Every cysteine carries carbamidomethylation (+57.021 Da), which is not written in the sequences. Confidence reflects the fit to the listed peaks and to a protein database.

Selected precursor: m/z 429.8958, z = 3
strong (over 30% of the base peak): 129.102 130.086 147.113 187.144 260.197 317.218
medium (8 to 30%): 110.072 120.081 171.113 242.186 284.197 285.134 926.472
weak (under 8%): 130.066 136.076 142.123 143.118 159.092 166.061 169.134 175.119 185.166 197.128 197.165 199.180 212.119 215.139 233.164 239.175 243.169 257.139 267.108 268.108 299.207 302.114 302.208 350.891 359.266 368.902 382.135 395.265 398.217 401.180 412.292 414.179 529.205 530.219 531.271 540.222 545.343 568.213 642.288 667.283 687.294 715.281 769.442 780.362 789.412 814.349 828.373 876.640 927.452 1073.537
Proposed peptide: TLFHEDWVIK (confidence 99%)
Modifications: none; Elemental formula: C62H90N14O16; Error: -0.3 ppm; Share of listed intensity explained: 70%; Backbone bonds with an ion: 7 of 9; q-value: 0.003; Order taken from the database: T1-L2, E5-D6
Peak identities: imm. H 110.072, imm. F 120.081, y1-18 129.102, y1-17 130.086, y1 147.113, imm. W 159.092, a2 187.144, b2-18 197.128, b2 215.139, y2-18 242.186, y2-17 243.169, int. FH-28 257.139, y2 260.197, int. HE 267.108, int. FH 285.134, int. DW 302.114, y3 359.266, int. HED 382.135, int. LFH 398.217, int. DWV 401.180, int. FHE 414.179, int. FHED 529.205, y4 545.343, int. HEDW 568.213, y6 789.412, y7 926.472, y8 1073.537

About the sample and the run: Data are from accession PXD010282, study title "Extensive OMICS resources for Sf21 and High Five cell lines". Organisms in this study: Spodoptera frugiperda and Trichoplusia ni. Conditions of this sample: strain: Sf21; material: cells; extract: tryptic peptides, high pH reversed-phase prefractionated; method: MaxQuant Andromeda peak list, HCD FTMS. Cleaved with trypsin. Peaks come from MaxQuant's processed lists, in which most multiply charged fragments are given as 1+.